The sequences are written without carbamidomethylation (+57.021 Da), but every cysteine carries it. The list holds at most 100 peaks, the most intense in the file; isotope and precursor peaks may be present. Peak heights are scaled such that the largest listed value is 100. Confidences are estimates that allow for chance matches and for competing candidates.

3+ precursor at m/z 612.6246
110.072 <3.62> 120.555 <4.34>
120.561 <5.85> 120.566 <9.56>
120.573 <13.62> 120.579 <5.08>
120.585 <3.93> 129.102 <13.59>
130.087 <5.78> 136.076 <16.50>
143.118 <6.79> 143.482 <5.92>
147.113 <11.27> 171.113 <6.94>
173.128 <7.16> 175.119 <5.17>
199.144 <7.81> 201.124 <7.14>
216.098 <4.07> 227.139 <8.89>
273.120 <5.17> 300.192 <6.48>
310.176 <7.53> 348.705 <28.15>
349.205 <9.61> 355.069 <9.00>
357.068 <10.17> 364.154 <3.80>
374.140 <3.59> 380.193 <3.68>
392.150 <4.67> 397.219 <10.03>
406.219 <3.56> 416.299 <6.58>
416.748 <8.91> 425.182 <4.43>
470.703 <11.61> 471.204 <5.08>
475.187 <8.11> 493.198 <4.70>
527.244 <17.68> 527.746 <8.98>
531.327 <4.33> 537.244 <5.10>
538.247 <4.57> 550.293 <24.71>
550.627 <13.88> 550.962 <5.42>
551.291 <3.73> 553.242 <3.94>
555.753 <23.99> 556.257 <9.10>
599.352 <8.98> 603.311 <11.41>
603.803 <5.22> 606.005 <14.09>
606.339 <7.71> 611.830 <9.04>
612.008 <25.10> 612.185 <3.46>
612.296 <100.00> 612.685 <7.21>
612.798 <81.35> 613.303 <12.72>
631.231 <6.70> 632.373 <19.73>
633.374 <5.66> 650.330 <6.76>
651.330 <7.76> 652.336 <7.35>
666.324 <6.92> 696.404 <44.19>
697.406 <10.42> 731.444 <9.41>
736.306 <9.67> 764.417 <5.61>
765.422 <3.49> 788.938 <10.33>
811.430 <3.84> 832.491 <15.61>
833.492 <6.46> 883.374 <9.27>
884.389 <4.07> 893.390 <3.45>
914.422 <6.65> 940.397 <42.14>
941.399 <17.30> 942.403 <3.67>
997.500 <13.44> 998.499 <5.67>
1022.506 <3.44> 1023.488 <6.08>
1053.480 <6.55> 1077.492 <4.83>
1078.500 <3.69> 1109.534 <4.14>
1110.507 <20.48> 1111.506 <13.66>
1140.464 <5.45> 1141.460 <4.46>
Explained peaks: y3 +PAL 300.192 | y6 +GNK 599.352 | y7 +P 696.404 | y7^2 348.705 | y8 +D 811.430 | y8^2 406.219 | b2 +TN 216.098 | b3 +G 273.120 | b11 1140.464 | b9-H2O 893.390 | imm Y 136.076 | y7^2 M+1 349.205 | y7 M+1 697.406 | b11 M+1 1141.460
Candidates:
- TNGIM(ox)TGGYNDPGNKPAL [90%]
Mods: oxidation on M5; Molecular formula: C77H122N22O28S; Bonds covered: 6 of 17; Protein match: Mitotic chromosome and X-chromosome-associated protein mix-1 (mix-1, Q09591); Taxon: Caenorhabditis elegans; Peptide ends: one end was not made by the enzyme; Residues whose order the peaks leave open: T1-N2, I4-N10, G13-K15, P16-L18

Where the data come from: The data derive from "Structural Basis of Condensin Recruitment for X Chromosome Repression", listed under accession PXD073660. Source species: Caenorhabditis elegans. Sample conditions: treatment: BS3 cross-linking; dose: 0.5 mM BS3; extract: in-gel trypsin digest of cross-linked bands. Protease for the digest: trypsin. Run on Orbitrap Ascend.